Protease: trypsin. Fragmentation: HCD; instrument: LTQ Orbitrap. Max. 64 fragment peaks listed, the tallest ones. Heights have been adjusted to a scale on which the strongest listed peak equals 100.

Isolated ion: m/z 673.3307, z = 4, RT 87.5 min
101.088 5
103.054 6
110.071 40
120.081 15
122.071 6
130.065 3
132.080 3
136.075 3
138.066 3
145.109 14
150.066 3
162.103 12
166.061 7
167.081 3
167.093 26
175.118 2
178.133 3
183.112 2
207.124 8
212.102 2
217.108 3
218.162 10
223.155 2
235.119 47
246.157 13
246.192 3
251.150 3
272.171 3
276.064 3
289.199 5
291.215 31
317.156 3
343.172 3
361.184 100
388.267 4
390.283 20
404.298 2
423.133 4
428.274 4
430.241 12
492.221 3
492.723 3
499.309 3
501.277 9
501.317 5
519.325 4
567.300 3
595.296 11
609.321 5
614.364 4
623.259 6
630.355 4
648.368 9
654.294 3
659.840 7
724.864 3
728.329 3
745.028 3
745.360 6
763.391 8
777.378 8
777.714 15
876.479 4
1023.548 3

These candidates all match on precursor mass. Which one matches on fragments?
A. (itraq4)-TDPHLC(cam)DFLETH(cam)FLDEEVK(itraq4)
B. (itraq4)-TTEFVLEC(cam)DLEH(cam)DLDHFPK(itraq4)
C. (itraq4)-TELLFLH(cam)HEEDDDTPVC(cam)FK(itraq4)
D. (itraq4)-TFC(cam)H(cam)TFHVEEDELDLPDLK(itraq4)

(itraq4)-TDPHLC(cam)DFLETH(cam)FLDEEVK(itraq4), option A.

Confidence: strong
Fragment annotation: {"110.071": "imm(H)", "120.081": "imm(F)", "145.109": "intact tag", "207.124": "int PH-CO", "218.162": "a1", "223.155": "int HL-CO", "235.119": "int PH", "246.157": "b1", "251.150": "int HL", "276.064": "int C(cam)D", "291.215": "y1", "343.172": "b2-H2O", "361.184": "b2", "390.283": "y2", "423.133": "int C(cam)DF", "430.241": "a3", "492.221": "b7++", "501.317": "y3-H2O", "519.325": "y3", "567.300": "a4", "595.296": "b4", "609.321": "y8++", "623.259": "int PHLC(cam)D", "630.355": "y4-H2O", "648.368": "y4", "659.840": "y9++", "745.028": "y16+++", "745.360": "y16+++ isotope", "763.391": "y5", "777.378": "y17+++", "777.714": "y17+++ isotope", "876.479": "y6", "1023.548": "y7"}